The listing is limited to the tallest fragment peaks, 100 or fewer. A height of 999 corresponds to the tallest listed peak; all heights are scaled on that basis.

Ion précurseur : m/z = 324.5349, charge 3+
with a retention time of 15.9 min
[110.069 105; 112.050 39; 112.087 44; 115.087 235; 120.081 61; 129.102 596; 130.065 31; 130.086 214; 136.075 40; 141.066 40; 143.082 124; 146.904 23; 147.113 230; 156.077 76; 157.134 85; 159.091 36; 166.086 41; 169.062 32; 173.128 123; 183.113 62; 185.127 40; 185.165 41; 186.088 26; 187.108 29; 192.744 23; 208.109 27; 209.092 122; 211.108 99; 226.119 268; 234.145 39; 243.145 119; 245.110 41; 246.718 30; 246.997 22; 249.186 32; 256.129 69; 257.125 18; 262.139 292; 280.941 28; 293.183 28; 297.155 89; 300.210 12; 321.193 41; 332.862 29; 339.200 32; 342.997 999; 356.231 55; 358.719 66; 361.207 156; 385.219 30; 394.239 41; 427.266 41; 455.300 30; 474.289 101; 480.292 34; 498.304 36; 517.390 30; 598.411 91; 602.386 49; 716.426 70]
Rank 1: IAANKIVDK
Confidence in the match: almost certain
Next best: -
Precursor mass error: +1.8 ppm; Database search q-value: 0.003; Species: Pseudomonas aeruginosa
Marked peaks:
129.102,y1-H2O
262.139,y2
147.113,y1
130.086,y1-NH3
361.207,y3
474.289,y4
157.134,a2
716.426,y6
358.719,y6²⁺
356.231,int(NKI)
602.386,y5
394.239,y7²⁺
427.266,int(ANKI)
245.110,y2-NH3
185.127,b2
498.304,b5
480.292,b5-H2O
385.219,int(AANK)
455.300,int(NKIV)
293.183,y5-NH3²⁺
257.125,int(AAN)

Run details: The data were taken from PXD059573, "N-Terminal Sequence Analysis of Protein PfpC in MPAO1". The sample comes from Pseudomonas aeruginosa PAO1. Digestion protease: chymotrypsin. These spectra were measured on Q Exactive HF.